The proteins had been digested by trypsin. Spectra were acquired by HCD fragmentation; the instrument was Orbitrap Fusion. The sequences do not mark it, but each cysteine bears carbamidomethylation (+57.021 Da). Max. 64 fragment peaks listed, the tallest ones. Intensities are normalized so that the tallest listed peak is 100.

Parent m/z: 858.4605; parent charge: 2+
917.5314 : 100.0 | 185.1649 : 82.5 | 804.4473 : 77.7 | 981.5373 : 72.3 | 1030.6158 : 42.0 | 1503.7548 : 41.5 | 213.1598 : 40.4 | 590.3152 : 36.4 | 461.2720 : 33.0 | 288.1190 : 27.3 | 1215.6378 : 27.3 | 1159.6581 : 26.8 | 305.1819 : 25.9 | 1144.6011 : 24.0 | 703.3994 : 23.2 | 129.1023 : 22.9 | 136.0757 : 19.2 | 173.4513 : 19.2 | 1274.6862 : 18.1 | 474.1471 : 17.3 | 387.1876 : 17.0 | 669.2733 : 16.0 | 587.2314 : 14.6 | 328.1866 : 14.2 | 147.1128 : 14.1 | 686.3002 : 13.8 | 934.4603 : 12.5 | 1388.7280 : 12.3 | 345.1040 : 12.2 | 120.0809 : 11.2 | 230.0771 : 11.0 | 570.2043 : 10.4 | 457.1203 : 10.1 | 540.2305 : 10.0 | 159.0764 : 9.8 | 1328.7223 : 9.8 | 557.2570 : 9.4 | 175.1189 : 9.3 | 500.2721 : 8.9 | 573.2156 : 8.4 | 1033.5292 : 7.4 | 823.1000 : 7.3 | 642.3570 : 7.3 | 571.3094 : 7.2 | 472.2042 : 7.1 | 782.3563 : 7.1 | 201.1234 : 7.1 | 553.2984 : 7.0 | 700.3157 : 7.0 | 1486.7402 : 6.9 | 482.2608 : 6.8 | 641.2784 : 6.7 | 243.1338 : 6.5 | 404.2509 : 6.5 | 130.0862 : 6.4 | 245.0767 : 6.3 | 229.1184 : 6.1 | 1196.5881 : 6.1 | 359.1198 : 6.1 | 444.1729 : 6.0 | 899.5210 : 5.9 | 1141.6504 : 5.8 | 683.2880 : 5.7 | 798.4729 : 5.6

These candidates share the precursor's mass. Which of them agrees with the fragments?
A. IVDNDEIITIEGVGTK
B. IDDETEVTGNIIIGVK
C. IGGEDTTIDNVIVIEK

IVDNDEIITIEGVGTK, option A.

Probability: 0.99
Annotation: y1 147.11 | y3 305.18 | y4 404.25 | y5 461.27 | y6 590.32 | y7 703.40 | y8 804.45 | y9 917.53 | y10 1030.62 | y11 1159.66 | y12 1274.69 | y13 1388.73 | y14 1503.75 | b2 213.16 | b3 328.19 | b5 557.26 | b6 686.30 | y1-18 129.10 | y1-17 130.09 | y9-18 899.52 | y11-18 1141.65 | y14-17 1486.74 | b5-17 540.23 | b6-17 669.27 | b7-17 782.36 | a2 185.16 | internal-DN 230.08 | internal-EI 243.13 | internal-DE 245.08 | internal-DND 345.10 | internal-NDE 359.12 | internal-VDND 444.17 | internal-NDEI 472.20 | internal-DNDE 474.15
Likely co-fragmented peptide: SAEVIAYPELGPEAIR, charge 2, m/z 857.96; its peaks: b2 159.08 | y1 175.12 | b3 288.12 | b4 387.19 | b5 500.27 | b6 571.31 | y6 642.36 | y9 981.54 | y10 1144.60 | y11 1215.64 | y12 1328.72